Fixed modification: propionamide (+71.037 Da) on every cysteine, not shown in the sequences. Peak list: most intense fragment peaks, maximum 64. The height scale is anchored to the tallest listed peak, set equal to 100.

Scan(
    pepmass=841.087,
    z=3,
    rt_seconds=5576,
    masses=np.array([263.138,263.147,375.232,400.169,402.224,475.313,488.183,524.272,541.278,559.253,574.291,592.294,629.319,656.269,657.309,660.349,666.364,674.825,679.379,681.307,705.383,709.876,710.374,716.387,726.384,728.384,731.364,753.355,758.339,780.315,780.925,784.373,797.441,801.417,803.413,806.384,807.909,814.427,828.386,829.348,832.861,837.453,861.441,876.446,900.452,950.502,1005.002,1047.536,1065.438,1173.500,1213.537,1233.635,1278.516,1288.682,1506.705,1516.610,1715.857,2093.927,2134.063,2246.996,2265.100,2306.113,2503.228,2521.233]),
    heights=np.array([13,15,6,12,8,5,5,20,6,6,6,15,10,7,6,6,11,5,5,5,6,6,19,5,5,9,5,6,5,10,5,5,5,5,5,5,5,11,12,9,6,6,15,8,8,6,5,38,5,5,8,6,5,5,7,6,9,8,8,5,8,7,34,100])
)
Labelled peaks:
524.272: y9^2
666.364: y6
681.307: b12^2
728.384: y14-NH3^2
950.502: y8
1047.536: y9
1288.682: y12
2521.233: prec
Candidate peptides:
1) EKEQCCVSLAAGLPHFSSGIFR [tentative, 60%]

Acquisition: In terms of species, the sample is from Homo sapiens. Sample conditions: material: cerebral cortex; clinical group: Alzheimer disease; extract: sarkosyl-insoluble fraction. The digesting enzyme was trypsin. The peptides were measured on timsTOF Pro.